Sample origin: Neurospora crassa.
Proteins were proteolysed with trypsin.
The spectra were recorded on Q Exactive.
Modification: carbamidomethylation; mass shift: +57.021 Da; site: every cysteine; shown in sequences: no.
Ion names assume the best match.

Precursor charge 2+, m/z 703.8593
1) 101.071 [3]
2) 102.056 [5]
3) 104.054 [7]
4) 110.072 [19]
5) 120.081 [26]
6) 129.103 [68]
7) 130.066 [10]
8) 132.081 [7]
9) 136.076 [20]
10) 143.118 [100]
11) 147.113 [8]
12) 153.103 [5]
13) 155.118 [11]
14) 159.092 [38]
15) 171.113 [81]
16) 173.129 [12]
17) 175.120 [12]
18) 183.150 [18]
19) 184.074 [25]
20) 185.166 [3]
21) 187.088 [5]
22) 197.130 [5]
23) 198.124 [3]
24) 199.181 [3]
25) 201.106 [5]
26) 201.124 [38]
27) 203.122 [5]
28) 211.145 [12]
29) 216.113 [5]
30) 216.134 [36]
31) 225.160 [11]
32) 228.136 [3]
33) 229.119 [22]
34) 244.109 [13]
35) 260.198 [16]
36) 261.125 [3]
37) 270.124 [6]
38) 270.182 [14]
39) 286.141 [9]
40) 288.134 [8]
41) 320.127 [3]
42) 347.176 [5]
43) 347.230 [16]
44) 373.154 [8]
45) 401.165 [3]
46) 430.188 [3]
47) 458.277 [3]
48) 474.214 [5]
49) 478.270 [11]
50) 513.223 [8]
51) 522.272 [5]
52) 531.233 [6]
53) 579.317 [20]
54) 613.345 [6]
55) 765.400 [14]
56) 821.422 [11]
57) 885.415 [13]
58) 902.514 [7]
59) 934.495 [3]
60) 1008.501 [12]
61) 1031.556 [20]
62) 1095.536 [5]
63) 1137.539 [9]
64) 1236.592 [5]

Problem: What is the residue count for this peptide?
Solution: 12 residues in total.

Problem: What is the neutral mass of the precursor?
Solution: 1405.704 Da = 2 × (m/z − 1.00728).

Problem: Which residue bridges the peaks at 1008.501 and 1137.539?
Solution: The interval measures 129.038 and matches glutamate (E), residue mass 129.043.

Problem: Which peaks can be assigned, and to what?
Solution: {"260.198": "y2+", "347.230": "y3+", "478.270": "y4+", "579.317": "y5+", "765.400": "y6+", "1008.501": "y8+", "1137.539": "y9+", "171.113": "b2+", "270.182": "b3+", "153.103": "b2-H2O+", "143.118": "a2+", "286.141": "internal VEG", "320.127": "internal TMS", "347.176": "internal MSK", "373.154": "internal EGW", "430.188": "internal GWW", "474.214": "internal WWT", "531.233": "internal GWWT", "102.056": "imm. E", "104.054": "imm. M", "159.092": "imm. W"}

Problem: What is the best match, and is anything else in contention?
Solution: AVVEGWWTMSKI
Confidence: near certain
Close rivals: none

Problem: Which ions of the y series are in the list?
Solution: y2, y3, y4, y5, y6, y8 and y9.

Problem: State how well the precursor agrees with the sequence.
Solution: The calculated m/z equals 703.8605; accordingly, the error equals -1.7 ppm.

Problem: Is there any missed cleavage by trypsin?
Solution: Missed sites: 1, after K11.